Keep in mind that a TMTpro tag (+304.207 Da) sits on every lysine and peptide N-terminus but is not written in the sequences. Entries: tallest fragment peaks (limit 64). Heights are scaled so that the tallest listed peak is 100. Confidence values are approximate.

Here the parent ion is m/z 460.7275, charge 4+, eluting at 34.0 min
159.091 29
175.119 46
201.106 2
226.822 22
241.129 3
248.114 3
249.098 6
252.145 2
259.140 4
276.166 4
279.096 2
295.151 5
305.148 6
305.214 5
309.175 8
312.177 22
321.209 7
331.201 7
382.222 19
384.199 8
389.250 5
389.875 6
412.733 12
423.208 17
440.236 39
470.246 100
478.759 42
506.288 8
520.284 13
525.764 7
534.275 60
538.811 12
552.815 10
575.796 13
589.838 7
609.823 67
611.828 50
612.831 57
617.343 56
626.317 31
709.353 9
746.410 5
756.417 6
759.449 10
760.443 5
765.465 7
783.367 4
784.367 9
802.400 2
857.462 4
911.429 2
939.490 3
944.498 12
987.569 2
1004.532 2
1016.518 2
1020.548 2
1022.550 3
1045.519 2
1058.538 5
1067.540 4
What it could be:
- RAEYDQM(ox)WQHR [0.99]
Formula: C73[13C]7H119N23[15N]2O23S
Theoretical neutral mass: 1838.8807 Da
Matched intensity: 44%
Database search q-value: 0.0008
Measured neutral mass: 1838.881 Da
Order not fixed by the main ion series: R1-E3
What each peak is: imm(W) at 159.09, y1 at 175.12, int(YD) at 279.10, y2-NH3 at 295.15, y4-NH3++ at 305.15, whole tag at 305.21, y2 at 312.18, b3++ at 331.20, b4++ at 412.73, y3-NH3 at 423.21, y3 at 440.24, b5++ at 470.25, b6-NH3++ at 525.76, b6++ at 534.28, y4 at 626.32, y5-CH4SO at 709.35, b5 at 939.49, b6 at 1067.54

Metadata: enzyme=trypsin. Analysis was carried out on Orbitrap Fusion Lumos.